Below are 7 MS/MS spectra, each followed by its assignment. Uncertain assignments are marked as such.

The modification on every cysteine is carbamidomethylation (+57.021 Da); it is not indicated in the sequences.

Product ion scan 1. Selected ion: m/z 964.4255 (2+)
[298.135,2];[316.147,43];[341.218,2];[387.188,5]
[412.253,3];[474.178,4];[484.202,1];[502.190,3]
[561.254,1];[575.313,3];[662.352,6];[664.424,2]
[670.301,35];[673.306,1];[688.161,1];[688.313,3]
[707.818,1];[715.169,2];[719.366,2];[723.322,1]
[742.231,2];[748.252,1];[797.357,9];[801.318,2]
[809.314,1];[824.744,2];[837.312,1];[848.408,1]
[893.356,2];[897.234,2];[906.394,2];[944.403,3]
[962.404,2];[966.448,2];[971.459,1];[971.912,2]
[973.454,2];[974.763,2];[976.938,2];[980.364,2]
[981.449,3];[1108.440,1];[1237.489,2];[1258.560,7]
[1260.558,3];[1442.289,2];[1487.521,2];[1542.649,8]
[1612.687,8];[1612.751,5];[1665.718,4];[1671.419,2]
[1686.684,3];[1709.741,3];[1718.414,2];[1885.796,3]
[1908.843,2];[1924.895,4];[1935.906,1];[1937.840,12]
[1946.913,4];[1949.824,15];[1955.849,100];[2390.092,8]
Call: EAGSEPVPEQESTEAAPAE
Match probability: 0.90
Error: +1.8 ppm
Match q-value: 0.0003
Organism: Mus musculus
Observed mass: 1926.836 Da
Order taken from the database: E1-E5, P6-V7, P8-S12, T13-A15, A18-E19
Matched peaks:
- y3-H2O, 298.135
- y3, 316.147
- y4, 387.188
- b5, 474.178
- internal PEQE, 484.202
- b7, 670.301
- y7, 688.313
- y12, 1258.560
- b16, 1612.687
- b17, 1709.741

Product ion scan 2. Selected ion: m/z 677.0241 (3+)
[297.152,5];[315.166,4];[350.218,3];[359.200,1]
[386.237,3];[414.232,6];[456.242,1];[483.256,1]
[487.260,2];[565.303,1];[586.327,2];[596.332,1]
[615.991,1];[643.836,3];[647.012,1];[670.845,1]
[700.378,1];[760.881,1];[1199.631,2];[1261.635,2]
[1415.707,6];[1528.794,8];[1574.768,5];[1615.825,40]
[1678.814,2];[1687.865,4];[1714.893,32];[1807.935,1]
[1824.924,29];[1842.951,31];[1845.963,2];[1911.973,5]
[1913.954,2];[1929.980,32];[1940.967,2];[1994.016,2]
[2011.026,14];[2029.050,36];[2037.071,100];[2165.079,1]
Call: VSQVSLESLEKENVQSPR
Match probability: 0.99
Error: +0.8 ppm
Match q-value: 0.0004
Organism: Mus musculus
Observed mass: 2028.050 Da
Order taken from the database: L9-E12, S16-R18
Matched peaks:
- b3-H2O, 297.152
- b3, 315.166
- y3, 359.200
- a4, 386.237
- b4, 414.232
- b5-H2O, 483.256
- y4, 487.260
- y5, 586.327
- b6-H2O, 596.332
- y11 2+, 643.836
- y6, 700.378
- y10, 1199.631
- y12, 1415.707
- y13, 1528.794
- y14, 1615.825
- y15, 1714.893
- y16-H2O, 1824.924
- y16, 1842.951
- y17-H2O, 1911.973
- y17, 1929.980
- precursor, 2029.050

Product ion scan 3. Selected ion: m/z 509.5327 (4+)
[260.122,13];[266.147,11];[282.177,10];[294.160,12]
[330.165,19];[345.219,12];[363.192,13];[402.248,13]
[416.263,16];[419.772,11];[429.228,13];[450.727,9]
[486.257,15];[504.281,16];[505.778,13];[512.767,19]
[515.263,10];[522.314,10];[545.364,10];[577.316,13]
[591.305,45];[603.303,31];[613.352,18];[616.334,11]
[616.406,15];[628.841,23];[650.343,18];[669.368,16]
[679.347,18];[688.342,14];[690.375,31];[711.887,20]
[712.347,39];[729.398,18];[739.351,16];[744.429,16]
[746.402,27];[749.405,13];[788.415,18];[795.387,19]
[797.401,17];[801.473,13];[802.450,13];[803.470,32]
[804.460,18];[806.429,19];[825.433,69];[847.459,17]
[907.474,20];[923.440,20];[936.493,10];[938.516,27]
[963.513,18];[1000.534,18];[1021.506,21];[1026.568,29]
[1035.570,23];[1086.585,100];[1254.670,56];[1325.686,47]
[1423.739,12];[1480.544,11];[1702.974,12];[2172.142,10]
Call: SELVLAPAPAPAATHSPLHR
Match probability: 0.90
Error: +0.3 ppm
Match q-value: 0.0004
Organism: Mus musculus
Observed mass: 2034.102 Da
Order taken from the database: S1-L3, L5-A6, P9-A10, P11-A13, H15-S16, P17-R20
Matched peaks:
- internal PAP, 266.147
- b3, 330.165
- b4, 429.228
- y9-H2O 2+, 486.257
- y4, 522.314
- b6, 613.352
- y14 2+, 711.887
- y6, 746.402
- y7, 847.459
- y10, 1086.585
- y12, 1254.670
- y13, 1325.686

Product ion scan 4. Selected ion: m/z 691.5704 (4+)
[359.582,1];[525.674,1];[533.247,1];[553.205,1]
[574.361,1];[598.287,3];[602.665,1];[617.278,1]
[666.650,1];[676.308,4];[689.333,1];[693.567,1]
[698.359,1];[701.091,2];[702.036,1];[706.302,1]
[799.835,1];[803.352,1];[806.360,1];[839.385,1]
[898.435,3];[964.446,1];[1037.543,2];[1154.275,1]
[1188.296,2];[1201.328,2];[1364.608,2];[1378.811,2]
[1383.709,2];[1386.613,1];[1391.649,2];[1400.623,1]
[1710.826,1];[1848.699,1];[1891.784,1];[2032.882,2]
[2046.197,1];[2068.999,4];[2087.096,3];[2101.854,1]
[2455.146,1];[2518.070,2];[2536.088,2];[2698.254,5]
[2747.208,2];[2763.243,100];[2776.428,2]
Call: KVEGDM[Oxidation]YESANSRDEYYHLLAEK
Match probability: 0.60
Observed mass: 2762.252 Da
Matched peaks:
- b6, 676.308
- b14 2+, 799.835
- b20 3+, 806.360
- y15 2+, 898.435
- y21-H2O, 2518.070
- y21, 2536.088
- precursor, 2763.243

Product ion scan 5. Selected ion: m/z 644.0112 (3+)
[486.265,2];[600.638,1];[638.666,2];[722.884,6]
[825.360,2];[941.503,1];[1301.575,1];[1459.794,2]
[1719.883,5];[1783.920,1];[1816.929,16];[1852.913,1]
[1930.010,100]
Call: IPFIRPADQYKDPQNK
Match probability: 0.90
Error: +0.5 ppm
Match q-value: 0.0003
Organism: Mus musculus
Observed mass: 1929.012 Da
Order taken from the database: F3-D12, P13-N15
Matched peaks:
- y4, 486.265
- b12 2+, 722.884
- y14, 1719.883
- b15, 1783.920
- y15, 1816.929
- precursor, 1930.010

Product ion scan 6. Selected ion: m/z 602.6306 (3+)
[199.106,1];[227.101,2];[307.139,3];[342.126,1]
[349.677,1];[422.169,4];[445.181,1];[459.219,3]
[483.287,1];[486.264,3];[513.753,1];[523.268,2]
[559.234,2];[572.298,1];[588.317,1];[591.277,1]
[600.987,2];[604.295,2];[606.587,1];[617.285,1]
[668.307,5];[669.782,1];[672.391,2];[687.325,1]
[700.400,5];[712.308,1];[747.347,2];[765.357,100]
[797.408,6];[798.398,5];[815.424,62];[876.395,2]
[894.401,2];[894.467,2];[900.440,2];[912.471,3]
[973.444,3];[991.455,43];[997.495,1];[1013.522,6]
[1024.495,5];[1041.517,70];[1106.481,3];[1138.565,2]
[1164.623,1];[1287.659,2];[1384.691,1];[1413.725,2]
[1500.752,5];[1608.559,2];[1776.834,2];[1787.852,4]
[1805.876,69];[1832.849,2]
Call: KKNDTLDPEPFVDCK
Match probability: 0.99
Error: +1.9 ppm
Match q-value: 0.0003
Observed mass: 1804.870 Da
Order taken from the database: K1-D4, T5-L6, F11-V12, C14-K15
Matched peaks:
- internal PE-CO, 199.106
- internal PE, 227.101
- y2, 307.139
- internal DPE, 342.126
- y3, 422.169
- internal KNDT, 459.219
- b4, 486.264
- y5, 668.307
- b6, 700.400
- y6-H2O, 747.347
- y6, 765.357
- b7-H2O, 797.408
- b7-NH3, 798.398
- b7, 815.424
- y7-H2O, 876.395
- y7, 894.401
- b8-H2O, 894.467
- b8, 912.471
- y8-H2O, 973.444
- y8, 991.455
- a9, 1013.522
- b9-NH3, 1024.495
- b9, 1041.517
- y9, 1106.481
- b10, 1138.565
- b12, 1384.691
- precursor, 1805.876

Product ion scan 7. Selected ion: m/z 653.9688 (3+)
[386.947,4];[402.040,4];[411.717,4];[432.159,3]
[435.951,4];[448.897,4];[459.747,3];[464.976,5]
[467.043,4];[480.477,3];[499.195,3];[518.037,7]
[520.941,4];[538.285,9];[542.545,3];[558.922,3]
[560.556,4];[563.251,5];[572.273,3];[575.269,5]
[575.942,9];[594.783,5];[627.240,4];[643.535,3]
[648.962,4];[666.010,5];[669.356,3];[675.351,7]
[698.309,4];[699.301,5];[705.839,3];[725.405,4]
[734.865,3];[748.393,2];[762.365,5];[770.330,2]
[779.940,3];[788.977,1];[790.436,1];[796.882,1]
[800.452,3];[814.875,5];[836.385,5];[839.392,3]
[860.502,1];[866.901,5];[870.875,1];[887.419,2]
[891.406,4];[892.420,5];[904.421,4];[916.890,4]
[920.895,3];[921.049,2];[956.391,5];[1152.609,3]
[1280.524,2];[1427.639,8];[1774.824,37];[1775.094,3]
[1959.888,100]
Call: ADPHLCDFLESHYLDK
Match probability: 0.90
Error: +0.7 ppm
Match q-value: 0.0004
Observed mass: 1958.885 Da
Order taken from the database: A1-D2, P3-F8, Y13-K16
Matched peaks:
- y4, 538.285
- y5, 675.351
- y6, 762.365
- y14 2+, 887.419
- y7, 891.406
- b8, 956.391
- precursor, 1959.888

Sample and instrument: The analysed material came from Mus musculus. Proteins were cut into peptides with trypsin. Mass spectrometer: timsTOF Pro 2. Where isotope peaks gave a fragment's charge, it was converted to its singly charged m/z.